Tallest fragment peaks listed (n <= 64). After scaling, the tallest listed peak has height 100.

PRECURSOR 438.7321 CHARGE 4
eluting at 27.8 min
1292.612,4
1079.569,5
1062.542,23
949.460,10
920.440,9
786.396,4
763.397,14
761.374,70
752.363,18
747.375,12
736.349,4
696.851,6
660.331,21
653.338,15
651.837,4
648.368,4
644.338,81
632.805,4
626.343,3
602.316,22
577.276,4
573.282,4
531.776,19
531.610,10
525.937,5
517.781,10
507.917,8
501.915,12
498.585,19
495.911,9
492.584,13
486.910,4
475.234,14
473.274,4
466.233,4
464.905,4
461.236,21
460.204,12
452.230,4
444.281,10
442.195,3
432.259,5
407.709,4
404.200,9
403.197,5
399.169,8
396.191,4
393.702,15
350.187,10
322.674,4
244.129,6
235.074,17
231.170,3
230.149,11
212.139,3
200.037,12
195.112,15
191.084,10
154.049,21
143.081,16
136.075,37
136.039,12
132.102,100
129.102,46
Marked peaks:
y1: 132.102
imm. Y: 136.075
b2-H2O: 212.139
b2: 230.149
y2: 231.170
KD internal: 244.129
b6 2+: 350.187
b7 2+: 393.702
KDSE internal: 460.204
PSYI internal: 461.236
b12 3+: 464.905
b8-H2O 2+: 466.233
b4: 473.274
b8 2+: 475.234
b13 3+: 507.917
b9 2+: 531.776
b5: 602.316
b11-H2O 2+: 644.338
b11 2+: 653.338
b12 2+: 696.851
b13-H2O 2+: 752.363
b13 2+: 761.374
b7: 786.396
b8: 949.460
b9: 1062.542
Sequence: TKKDEPSYIKDSEVL (secure)
Molecular formula: C77H126N18O28
Mass error: +0.2 ppm
Share of listed intensity explained: 58%
Cleavages seen: 11 of 14
Observed mass: 1750.899 Da
Order not shown by the fragments: T1-K2, K3-D4, K10-D11

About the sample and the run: Venom (10 µg) reduced, alkylated, digested with trypsin/Glu-C/chymotrypsin at high and low ratios (MELD), pooled; nanoLC (HSS T3 C18) on Q Exactive Plus, positive mode, Top12 DDA. Recorded for this sample: organism: Tityus metuendus; material: crude soluble venom; extract: multi-enzymatic limited digestion (trypsin, Glu-C, chymotrypsin); method: nanoLC-MS/MS, Q Exactive Plus, positive mode, DDA Top12. Ion dissociation was performed by HCD.